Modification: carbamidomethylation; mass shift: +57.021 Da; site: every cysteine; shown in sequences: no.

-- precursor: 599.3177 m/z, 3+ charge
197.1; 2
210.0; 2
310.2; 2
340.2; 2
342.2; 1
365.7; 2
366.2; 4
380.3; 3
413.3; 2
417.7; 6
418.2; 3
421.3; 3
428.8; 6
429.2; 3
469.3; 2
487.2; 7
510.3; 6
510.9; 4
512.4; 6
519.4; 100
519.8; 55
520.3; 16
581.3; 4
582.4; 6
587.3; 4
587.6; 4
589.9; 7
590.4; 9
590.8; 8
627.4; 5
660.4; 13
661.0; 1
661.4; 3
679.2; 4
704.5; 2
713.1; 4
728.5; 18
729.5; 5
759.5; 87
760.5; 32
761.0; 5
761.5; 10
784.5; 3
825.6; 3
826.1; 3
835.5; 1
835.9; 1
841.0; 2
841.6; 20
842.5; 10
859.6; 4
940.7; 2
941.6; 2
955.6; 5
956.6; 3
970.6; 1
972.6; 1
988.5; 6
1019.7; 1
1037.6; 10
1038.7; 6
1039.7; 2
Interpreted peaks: 413.3: y3 +HEK | 512.4: y4 +V | 627.4: y5 +D | 728.5: y6 +T | 841.6: y7 +L | 940.7: y8 +V | 1037.6: y9 +P | 519.4: y9++ | 660.4: b6 | 759.5: b7 +V | 428.8: b8++ +P | 955.6: b9 +V | 761.0: b14++ | 825.6: b15++ +E | 729.5: y6 isotope | 760.5: b7 isotope | 842.5: y7 isotope | 956.6: b9 isotope | 1038.7: y9 isotope
Matches:
1) VRSEMGVPVLTDVHEK (99%)
Modified residues: none | Theoretical neutral mass: 1794.9298 Da | Error: +0.8 ppm | Explained intensity: 61% | Precursor neutral mass: 1794.931 Da | Order not shown by the fragments: V1-G6

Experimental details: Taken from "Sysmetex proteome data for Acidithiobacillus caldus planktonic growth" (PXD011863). The sample was sourced from Acidithiobacillus caldus. Conditions of this sample: material: planktonic cells. Digestion was done with trypsin. The instrument in this experiment was LTQ Orbitrap Elite. Fragment m/z values are accurate only to about 0.5.